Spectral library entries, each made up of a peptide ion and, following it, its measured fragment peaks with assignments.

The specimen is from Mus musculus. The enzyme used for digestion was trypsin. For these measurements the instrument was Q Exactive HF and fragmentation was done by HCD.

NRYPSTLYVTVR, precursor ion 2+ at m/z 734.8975
136.076 89 immonium Y
142.098 7
157.097 8
158.092 28 y1-NH3
173.128 29 internal VT-CO
175.119 82 y1
188.159 5
195.077 23
201.123 15 internal VT
209.103 5
211.119 6
212.103 19
213.087 6
213.824 76
215.139 6 internal TL
220.071 12
221.096 8
230.170 60
230.176 9
237.098 39
248.181 64
254.125 100 b2-NH3
255.145 9
257.161 15 y2-NH3
268.129 18 internal PST-H2O
271.151 72 b2
286.140 14 internal PST
301.423 23
317.202 7
358.209 9 y3-NH3
371.228 5
376.276 15
381.213 7
392.193 6
399.223 6 internal PSTL
400.161 6
406.220 8 a3
417.187 6 b3-NH3
430.287 8
434.214 8 b3
447.313 6
474.303 15 y4
530.349 8
558.345 43
562.288 6 internal PSTLY
574.306 5
637.365 14 y5
646.352 25
661.357 5 internal PSTLYV
719.347 19 b6
750.450 15 y6
804.434 9 a7
815.404 6 b7-NH3
832.431 31 b7
851.498 15 y7
858.431 22
938.530 26 y8
967.498 20 a8
991.557 15
995.494 20 b8
1035.582 60 y9
1066.565 19
1167.615 12
1198.642 15 y10
Reliability: very high